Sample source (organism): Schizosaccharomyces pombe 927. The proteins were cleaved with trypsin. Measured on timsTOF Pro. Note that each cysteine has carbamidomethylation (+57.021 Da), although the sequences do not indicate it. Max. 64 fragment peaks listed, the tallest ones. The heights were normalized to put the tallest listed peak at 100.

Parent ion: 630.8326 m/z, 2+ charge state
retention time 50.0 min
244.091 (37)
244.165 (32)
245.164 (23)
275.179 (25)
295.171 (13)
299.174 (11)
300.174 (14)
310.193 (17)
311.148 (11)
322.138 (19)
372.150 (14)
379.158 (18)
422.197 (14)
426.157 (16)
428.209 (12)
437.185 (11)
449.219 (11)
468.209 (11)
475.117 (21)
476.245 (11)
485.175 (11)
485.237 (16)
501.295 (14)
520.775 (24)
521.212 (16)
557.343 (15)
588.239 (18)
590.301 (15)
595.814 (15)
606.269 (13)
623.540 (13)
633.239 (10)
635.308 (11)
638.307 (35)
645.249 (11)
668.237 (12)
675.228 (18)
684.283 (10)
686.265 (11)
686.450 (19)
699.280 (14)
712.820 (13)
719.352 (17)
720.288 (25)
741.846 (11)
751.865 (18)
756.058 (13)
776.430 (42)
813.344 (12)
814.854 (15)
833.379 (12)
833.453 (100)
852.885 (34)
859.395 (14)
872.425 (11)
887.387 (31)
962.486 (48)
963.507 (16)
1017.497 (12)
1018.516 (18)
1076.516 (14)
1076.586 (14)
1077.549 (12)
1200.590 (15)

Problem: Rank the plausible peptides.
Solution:
#1 ALNEGGYQAIPK [0.99]

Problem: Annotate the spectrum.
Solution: 244.165 y2+, 776.430 y7+, 833.453 y8+, 962.486 y9+, 1076.516 y10+, 299.174 b3+, 428.209 b4+, 485.237 b5+, 833.379 b8+, 1017.497 b10+, 468.209 b5-NH3+, 887.387 b9-NH3+, 244.091 int EGG

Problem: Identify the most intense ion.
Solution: The ion at m/z 833.453 is y8+, corresponding to the last 8 residues (GGYQAIPK), charge 1+.

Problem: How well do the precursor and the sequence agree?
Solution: The m/z calculates to 630.8328, so the error is -0.3 ppm.